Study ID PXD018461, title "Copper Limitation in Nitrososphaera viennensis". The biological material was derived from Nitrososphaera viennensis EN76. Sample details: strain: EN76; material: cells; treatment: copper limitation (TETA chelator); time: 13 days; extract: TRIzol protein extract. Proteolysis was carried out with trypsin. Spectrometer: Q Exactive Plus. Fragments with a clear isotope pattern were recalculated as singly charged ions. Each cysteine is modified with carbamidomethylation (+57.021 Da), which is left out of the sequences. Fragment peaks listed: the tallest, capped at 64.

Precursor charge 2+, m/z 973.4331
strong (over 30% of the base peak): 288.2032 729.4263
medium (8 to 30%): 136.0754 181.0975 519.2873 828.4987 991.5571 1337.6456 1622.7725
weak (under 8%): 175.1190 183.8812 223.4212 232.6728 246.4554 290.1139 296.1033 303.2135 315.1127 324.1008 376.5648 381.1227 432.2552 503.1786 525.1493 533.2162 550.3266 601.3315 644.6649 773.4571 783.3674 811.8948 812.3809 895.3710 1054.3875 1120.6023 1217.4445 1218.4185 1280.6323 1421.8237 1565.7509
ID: YCGPMGCEYVPLSERK
ID confidence: 99%
Competing matches: none
Backbone bonds with an ion: 11 of 15; Protein match: Citrate synthase (gltA, A0A060HJQ2); Position in protein: 373-388; Residues whose order the peaks leave open: Y1-C2, P4-M5, P11-L12, R15-K16
Peak identities: 729.4263 y6, 1622.7725 y14, 1337.6456 y11, 519.2873 y4, 136.0754 imm Y, 828.4987 y7, 991.5571 y8, 1565.7509 y13, 1280.6323 y10, 1120.6023 y9, 303.2135 y2, 1217.4445 b10, 811.8948 y14^2, 324.1008 b2, 381.1227 b3, 432.2552 y3, 315.1127 CGP internal, 296.1033 a2, 783.3674 y13^2